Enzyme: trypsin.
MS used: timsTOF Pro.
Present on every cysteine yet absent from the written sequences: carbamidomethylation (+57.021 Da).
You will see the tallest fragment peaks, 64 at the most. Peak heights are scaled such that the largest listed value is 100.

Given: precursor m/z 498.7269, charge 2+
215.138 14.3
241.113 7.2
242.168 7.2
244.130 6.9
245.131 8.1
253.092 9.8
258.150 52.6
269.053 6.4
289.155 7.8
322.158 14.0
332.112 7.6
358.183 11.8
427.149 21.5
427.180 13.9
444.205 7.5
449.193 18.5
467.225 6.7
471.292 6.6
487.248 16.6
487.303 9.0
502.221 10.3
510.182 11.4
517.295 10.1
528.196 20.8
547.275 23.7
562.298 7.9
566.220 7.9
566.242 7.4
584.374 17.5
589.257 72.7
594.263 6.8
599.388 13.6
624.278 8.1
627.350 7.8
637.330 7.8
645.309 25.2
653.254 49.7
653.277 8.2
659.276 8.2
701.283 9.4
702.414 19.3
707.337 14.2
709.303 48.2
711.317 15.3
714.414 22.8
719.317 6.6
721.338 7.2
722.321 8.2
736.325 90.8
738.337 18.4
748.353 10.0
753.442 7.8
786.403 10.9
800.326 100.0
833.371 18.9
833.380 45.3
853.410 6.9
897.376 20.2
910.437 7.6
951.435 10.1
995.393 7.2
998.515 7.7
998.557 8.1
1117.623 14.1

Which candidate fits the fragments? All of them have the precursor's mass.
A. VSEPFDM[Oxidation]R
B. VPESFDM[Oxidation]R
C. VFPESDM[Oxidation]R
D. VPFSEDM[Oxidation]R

The answer is D, VPFSEDM[Oxidation]R. Count of matched b and y ions: 3 for A, 4 for B, 4 for C and 6 for D.

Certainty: 99%
Peaks accounted for: 322.158 (y2); 566.220 (y4); 653.254 (y5); 800.326 (y6); 897.376 (y7); 449.193 (y7(2+)); 589.257 (y5-64); 736.325 (y6-64); 833.380 (y7-64)